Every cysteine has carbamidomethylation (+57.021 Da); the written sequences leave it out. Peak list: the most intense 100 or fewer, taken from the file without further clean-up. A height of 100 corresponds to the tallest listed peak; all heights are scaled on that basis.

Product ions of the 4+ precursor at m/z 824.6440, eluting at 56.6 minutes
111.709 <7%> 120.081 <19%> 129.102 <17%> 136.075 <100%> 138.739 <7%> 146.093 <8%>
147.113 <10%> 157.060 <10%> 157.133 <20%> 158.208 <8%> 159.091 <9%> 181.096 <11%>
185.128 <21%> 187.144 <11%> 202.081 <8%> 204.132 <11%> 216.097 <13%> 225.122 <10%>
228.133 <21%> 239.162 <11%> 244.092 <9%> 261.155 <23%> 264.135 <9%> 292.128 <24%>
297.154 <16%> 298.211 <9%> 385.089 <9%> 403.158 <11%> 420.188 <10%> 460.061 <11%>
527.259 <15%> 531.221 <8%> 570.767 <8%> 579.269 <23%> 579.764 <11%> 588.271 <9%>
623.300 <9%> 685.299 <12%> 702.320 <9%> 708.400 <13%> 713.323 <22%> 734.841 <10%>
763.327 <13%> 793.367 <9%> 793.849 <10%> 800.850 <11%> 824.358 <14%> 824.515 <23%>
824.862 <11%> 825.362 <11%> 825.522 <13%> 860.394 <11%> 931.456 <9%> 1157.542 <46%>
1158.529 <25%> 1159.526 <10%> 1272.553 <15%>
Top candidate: ALINPAQYQQYYQQSVQDPEAFWGEHGK, probability 90%
Chemical formula: C150H211N39O46; Mass error: +3.0 ppm; Intensity explained: 59%; Backbone bonds with an ion: 12 of 27
Labelled peaks:
147.113,y1
204.132,y2
527.259,y5
264.135,y5++
713.323,y6
860.394,y7
931.456,y8
1157.542,y10
579.269,y10++
1272.553,y11
793.849,y14++
185.128,b2
298.211,b3
708.400,b7
129.102,y1-H2O
570.767,y10-NH3++
157.133,a2
216.097,internal-QS
228.133,internal-IN
244.092,internal-QD
292.128,internal-QY
297.154,internal-PAQ
420.188,internal-QYQ
588.271,internal-PAQYQ
120.081,imm(F)
136.075,imm(Y)
159.091,imm(W)

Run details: The peptides result from digestion with trypsin. Fragmentation was carried out by HCD, with Q Exactive as the instrument.